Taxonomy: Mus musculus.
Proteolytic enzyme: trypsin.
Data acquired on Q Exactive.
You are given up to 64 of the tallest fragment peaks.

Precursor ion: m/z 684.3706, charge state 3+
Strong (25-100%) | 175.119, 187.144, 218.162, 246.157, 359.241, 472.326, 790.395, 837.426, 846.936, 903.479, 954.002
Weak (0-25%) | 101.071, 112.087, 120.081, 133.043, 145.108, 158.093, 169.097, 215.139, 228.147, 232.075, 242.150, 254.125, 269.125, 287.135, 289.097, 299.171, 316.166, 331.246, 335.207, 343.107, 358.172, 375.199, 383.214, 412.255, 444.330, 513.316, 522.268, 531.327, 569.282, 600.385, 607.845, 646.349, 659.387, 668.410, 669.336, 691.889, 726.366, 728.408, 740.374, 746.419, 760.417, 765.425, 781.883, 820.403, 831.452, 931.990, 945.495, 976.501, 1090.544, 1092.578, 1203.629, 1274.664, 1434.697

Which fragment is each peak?
175.119 y1 | 375.199 y3 | 522.268 y4 | 669.336 y5 | 740.374 y6 | 837.426 y7 | 646.349 y11++ | 726.366 y12++ | 790.395 y13++ | 846.936 y14++ | 903.479 y15++ | 246.157 b1 | 359.241 b2 | 472.326 b3 | 600.385 b4 | 760.417 b5 | 831.452 b6 | 607.845 b9++ | 691.889 b11++ | 765.425 b12++ | 158.093 y1-NH3 | 287.135 y2-NH3 | 358.172 y3-NH3 | 820.403 y7-NH3 | 976.501 y8-NH3 | 1090.544 y9-NH3 | 1203.629 y10-NH3 | 1274.664 y11-NH3 | 1434.697 y12-NH3 | 781.883 y13-NH3++ | 218.162 a1 | 331.246 a2 | 444.330 a3 | 169.097 int PA | 232.075 int C(+57.02)A | 242.150 int LQ | 289.097 int QC(+57.02) | 299.171 int ALN | 316.166 int PAF | 101.071 imm(Q) | 112.087 imm(R-NH3) | 120.081 imm(F) | 133.043 imm(C(cam)) | 145.108 whole tag

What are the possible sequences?
#1 (+144.10)-TILQC(+57.02)ALNRPAFFAER 0.99

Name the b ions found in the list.
b1, b2, b3, b4, b5, b6, b9, b11 and b12.

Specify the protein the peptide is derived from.
Annexin A7 (Anxa7, Q07076), residues 384 to 399.

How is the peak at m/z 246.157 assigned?
For m/z 246.157, the assignment is b1: the first residue (T), charge 1+.

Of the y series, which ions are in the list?
y1, y3, y4, y5, y6, y7, y11, y12, y13, y14 and y15.